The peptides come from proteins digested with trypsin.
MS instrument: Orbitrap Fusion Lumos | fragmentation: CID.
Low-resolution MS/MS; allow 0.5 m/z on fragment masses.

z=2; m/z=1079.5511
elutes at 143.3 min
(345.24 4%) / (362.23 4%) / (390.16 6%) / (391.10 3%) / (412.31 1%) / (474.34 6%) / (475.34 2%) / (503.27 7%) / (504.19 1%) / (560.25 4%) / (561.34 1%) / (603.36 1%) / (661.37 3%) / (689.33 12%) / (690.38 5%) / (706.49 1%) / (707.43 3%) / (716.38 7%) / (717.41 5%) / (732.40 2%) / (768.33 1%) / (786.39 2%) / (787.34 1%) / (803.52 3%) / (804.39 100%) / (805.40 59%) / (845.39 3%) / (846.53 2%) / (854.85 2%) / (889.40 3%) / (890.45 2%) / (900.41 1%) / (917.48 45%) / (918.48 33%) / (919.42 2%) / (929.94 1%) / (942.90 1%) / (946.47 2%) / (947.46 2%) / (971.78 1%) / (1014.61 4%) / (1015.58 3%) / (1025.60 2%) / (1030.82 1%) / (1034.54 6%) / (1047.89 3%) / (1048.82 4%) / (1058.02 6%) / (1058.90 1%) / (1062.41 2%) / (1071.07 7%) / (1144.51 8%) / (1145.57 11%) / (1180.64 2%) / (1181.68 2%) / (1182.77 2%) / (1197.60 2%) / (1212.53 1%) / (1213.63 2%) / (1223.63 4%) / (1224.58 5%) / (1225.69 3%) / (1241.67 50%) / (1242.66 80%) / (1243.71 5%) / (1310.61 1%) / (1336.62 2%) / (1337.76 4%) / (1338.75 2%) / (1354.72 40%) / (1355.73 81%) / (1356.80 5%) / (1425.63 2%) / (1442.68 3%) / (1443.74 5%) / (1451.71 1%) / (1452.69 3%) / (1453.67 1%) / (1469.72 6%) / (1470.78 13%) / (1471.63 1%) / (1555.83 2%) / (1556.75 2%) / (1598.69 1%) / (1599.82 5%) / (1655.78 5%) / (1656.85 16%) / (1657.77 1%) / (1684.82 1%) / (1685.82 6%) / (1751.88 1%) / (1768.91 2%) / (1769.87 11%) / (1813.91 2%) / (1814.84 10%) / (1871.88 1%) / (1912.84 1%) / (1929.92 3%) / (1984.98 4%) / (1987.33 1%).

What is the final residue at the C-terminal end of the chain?
Arginine, written R.

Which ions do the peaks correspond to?
y_3 = 345.24, a_1 = 362.23, b_1 = 390.16, y_4 = 474.34, b_2 = 503.27, b_2 M+1 = 504.19, b_3 = 560.25, b_3 M+1 = 561.34, a_4 = 661.37, b_4 = 689.33, b_4 M+1 = 690.38, y_6 = 716.38, b_5-H2O = 786.39, b_5 = 804.39, b_5 M+1 = 805.40, y_7 = 845.39, a_6 = 889.40, b_6 = 917.48, b_6 M+1 = 918.48, y_8 = 946.47, y_8 M+1 = 947.46, b_7 = 1014.61, y_10 = 1144.51, y_11-H2O = 1223.63, y_11-NH3 = 1224.58, y_11-NH3 M+1 = 1225.69, y_11 = 1241.67, y_12-H2O = 1336.62, y_12-NH3 = 1337.76, y_12-NH3 M+1 = 1338.75, y_12 = 1354.72, b_11 = 1442.68, y_13-NH3 = 1452.69, y_13-NH3 M+1 = 1453.67, y_13 = 1469.72, y_15 = 1655.78, a_13 = 1656.85, b_13 = 1684.82, y_16 = 1768.91, b_14 = 1813.91

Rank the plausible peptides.
[+229.1629]-C[+57.0215]LGEDLPPTTELEEGLR
Assignment confidence: confident, 99%

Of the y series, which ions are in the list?
y3, y4, y6, y7, y8, y10, y11, y12, y13, y15 and y16.